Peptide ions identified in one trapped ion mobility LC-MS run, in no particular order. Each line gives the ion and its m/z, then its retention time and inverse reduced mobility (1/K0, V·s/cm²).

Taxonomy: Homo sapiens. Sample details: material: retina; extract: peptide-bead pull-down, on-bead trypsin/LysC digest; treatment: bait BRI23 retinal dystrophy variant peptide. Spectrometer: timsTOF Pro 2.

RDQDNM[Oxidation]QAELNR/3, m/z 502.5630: 10.6 min, 1/K0 0.750
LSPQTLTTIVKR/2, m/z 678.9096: 26.8 min, 1/K0 1.024